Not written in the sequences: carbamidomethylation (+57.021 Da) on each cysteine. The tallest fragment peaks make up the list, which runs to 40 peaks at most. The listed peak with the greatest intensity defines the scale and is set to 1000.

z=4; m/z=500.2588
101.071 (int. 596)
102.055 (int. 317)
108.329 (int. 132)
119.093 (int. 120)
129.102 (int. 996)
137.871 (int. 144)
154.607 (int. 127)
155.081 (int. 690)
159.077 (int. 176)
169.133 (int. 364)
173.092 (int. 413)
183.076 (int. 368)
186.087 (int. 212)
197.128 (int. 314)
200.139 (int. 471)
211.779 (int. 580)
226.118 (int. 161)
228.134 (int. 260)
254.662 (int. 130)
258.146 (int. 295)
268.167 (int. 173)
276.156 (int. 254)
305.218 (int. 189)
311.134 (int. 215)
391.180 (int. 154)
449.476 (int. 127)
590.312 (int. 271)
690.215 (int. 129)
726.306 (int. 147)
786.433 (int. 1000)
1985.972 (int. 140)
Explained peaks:
276.16: y2 +EK
391.18: y3 +D
590.31: y5 +AK
786.43: y7 +PV
129.10: y1-H2O
258.15: y2-H2O
183.08: b2-H2O
311.13: b3-H2O
726.31: b7-H2O
102.06: a1
173.09: a2
268.17: internal-PVA
101.07: Q immonium
Top hit: EAQGDKDAANLVPVAKDEK, possible
Measured neutral mass: 1997.006 Da

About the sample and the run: Sample from Cupriavidus necator H16. The proteins were cleaved with trypsin. For these measurements the instrument was Q Exactive HF. Multiply charged fragments may be listed at their singly charged m/z, since the data were charge-deconvoluted.